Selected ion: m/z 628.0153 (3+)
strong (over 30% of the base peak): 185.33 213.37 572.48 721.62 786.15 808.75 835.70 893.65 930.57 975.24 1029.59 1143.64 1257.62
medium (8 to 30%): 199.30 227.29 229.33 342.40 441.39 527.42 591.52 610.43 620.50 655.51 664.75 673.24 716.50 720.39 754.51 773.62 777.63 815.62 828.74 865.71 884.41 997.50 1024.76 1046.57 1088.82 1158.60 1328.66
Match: LVVELANPDEEVKWLK
P(correct): 99%
PTMs: none | Calculated mass: 1881.0248 Da | Error: -0.4 ppm | Explained intensity: 45% | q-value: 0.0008 | Order not fixed by the main ion series: L1-V2, D9-E11, V12-K16
Ion assignments: 673.24 -> y(5) | 1046.57 -> y(8) | 1143.64 -> y(9) | 572.48 -> y(9) 2+ | 1257.62 -> y(10) | 1328.66 -> y(11) | 664.75 -> y(11) 2+ | 721.62 -> y(12) 2+ | 786.15 -> y(13) 2+ | 835.70 -> y(14) 2+ | 213.37 -> b(2) | 441.39 -> b(4) | 620.50 -> y(10)-H2O 2+ | 185.33 -> a(2)

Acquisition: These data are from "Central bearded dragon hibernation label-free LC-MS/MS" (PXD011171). Source species: Pogona vitticeps. Tissue homogenized in RIPA buffer with protease inhibitors, trypsin digestion, nanoLC C18 60 min gradient, Orbitrap Fusion Lumos positive DDA, HCD with ion-trap MS2, label-free quantification, Mascot search. The peptides come from proteins digested with trypsin. Instrument = Orbitrap Fusion Lumos. Fragment tolerance: 0.5 m/z.